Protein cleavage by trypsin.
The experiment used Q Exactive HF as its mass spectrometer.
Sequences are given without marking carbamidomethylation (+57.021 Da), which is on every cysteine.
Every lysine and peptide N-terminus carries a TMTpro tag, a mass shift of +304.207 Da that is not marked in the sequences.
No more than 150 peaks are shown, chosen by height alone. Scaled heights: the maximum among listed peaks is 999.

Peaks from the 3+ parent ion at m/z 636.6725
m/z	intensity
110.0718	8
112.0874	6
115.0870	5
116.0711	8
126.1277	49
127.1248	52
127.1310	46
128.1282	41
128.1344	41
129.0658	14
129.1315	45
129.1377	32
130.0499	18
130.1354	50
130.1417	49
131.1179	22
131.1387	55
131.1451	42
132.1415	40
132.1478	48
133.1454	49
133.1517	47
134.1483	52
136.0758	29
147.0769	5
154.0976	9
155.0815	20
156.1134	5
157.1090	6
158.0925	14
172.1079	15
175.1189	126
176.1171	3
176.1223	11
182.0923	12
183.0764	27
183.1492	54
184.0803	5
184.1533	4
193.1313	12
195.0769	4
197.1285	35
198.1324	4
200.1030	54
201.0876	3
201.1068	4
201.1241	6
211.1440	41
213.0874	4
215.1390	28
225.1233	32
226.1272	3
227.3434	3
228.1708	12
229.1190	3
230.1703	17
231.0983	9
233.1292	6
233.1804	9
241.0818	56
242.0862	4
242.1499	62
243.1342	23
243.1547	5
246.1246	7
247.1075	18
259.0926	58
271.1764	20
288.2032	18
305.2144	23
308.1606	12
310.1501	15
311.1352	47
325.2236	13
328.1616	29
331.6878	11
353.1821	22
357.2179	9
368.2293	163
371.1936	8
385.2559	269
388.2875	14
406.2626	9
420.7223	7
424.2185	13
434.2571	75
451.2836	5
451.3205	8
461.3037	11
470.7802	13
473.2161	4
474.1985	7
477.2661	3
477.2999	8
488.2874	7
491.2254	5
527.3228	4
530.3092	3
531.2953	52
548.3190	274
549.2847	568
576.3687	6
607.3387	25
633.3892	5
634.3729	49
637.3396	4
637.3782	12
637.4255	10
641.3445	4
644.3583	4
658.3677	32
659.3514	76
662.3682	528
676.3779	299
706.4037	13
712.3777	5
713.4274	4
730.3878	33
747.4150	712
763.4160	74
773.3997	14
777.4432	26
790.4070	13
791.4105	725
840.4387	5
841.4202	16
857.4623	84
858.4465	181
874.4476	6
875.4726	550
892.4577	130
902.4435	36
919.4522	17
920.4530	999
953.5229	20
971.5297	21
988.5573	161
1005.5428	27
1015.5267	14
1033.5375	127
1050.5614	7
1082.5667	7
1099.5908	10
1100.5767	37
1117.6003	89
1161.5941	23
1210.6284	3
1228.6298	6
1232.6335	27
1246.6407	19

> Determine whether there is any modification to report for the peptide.
Nope.

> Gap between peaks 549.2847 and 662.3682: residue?
The step is 113.0835; leucine or isoleucine (L/I) has residue mass 113.0841 and matches it.

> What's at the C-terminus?
Arginine, i.e. R.

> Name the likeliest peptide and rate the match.
EDLEELQAQYPIR (99%)

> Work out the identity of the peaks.
R-NH3 immonium 112.0874
reporter ion 126.1277
reporter ion 127.1248
reporter ion 127.1310
reporter ion 128.1282
reporter ion 128.1344
reporter ion 129.1315
reporter ion 129.1377
reporter ion 130.1354
reporter ion 130.1417
reporter ion 131.1387
reporter ion 131.1451
reporter ion 132.1415
reporter ion 132.1478
reporter ion 133.1454
reporter ion 133.1517
reporter ion 134.1483
Y immonium 136.0758
y1-H2O 157.1090
y1-NH3 158.0925
int(QA-CO) 172.1079
y1 175.1189
y1 13C 176.1223
int(PI-CO) 183.1492
int(PI-CO) 13C 184.1533
y3²⁺ 193.1313
int(QA) 200.1030
int(QA) 13C 201.1068
int(DL-CO) 201.1241
int(PI) 211.1440
int(LE-CO) 215.1390
int(LE-H2O) 225.1233
int(LE-H2O) 13C 226.1272
int(DL) 229.1190
int(EE-CO) 231.0983
int(EE-H2O) 241.0818
int(EE-H2O) 13C 242.0862
int(LQ) 242.1499
int(LE) 243.1342
int(LQ) 13C 243.1547
int(EE) 259.0926
y2-NH3 271.1764
y2 288.2032
intact tag 305.2144
int(QAQ) 328.1616
int(ELQ-H2O) 353.1821
y3-NH3 368.2293
int(ELQ) 371.1936
y3 385.2559
a1 406.2626
b1 434.2571
int(QAQY) 491.2254
y4-H2O 530.3092
y4-NH3 531.2953
y4 548.3190
b2 549.2847
a3 634.3729
b3-H2O 644.3583
y5-NH3 659.3514
b3 662.3682
y5 676.3779
y6-NH3 730.3878
y6 747.4150
a4 763.4160
b4-H2O 773.3997
b4 791.4105
y7-NH3 858.4465
y7 875.4726
a5 892.4577
b5-H2O 902.4435
b5 920.4530
y8-NH3 971.5297
y8 988.5573
a6 1005.5428
b6-H2O 1015.5267
b6 1033.5375
y9-H2O 1099.5908
y9-NH3 1100.5767
y9 1117.6003
b7 1161.5941
y10-H2O 1228.6298
b8 1232.6335
y10 1246.6407

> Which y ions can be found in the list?
y1, y2, y3, y4, y5, y6, y7, y8, y9 and y10.

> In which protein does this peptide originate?
NADH-cytochrome b5 reductase 1 (Cyb5r1, Q5EB81), residues 224 to 236.

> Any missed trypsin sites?
It has none.

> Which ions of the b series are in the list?
b1, b2, b3, b4, b5, b6, b7 and b8.